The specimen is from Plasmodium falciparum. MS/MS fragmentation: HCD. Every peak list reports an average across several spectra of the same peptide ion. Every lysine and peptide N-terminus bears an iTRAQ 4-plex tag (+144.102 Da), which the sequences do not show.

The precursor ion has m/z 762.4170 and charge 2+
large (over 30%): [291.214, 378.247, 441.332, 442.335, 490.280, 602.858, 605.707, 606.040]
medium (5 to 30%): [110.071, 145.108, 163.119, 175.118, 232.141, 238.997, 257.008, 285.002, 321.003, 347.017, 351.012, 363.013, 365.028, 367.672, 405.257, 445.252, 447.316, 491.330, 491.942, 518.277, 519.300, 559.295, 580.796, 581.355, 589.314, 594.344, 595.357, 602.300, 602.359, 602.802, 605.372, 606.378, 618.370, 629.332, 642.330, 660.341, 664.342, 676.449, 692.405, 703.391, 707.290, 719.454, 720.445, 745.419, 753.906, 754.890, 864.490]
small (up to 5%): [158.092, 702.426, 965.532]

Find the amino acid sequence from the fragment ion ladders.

The precursor's neutral mass is 1522.819 Da, given m/z 762.4170 and charge 2+.

y ladder, read from the C-terminal end, beginning with water plus a proton (19.018):
y1 291.214: +272.196 = K(+144.10)
y2 378.247: +87.033 = S
y3 491.330: +113.083 = L/I
y4 605.372: +114.042 = N
y5 692.405: +87.033 = S
y7 864.490: +172.085 = a mass that would fit A + T
y8 965.532: +101.042 = T
The whole peptide (MH+) lies 558.29 above the last y ion, matching a gap of unknown composition

Series: b; read from: N-terminus; start: a proton (1.007):
b1 232.141: +231.134 = S with the terminal +144.10
b3 445.252: +213.111 = a mass that would fit G + R, or N + V
b4 559.295: +114.043 = N
b5 660.341: +101.046 = T

Partial sequence: S[213.111 Da]NT[172.085 Da]SNLSK. I and L are not distinguished.

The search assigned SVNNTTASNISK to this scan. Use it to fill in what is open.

The gap of 213.111 is VN, calculated 213.111.
The gap of 172.085 is TA, calculated 172.085.
Whole peptide: calculated 1522.819 Da, measured 1522.819.

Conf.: almost certain
Peak identities: 291.214 [y1]; 378.247 [y2]; 753.906 [precursor-NH3^2+]; 559.295 [b4]; 692.405 [y5]; 145.108 [whole tag]; 445.252 [b3]; 605.372 [y4]; 864.490 [y7]; 660.341 [b5]; 642.330 [b5-H2O]; 491.330 [y3]; 232.141 [b1]; 965.532 [y8]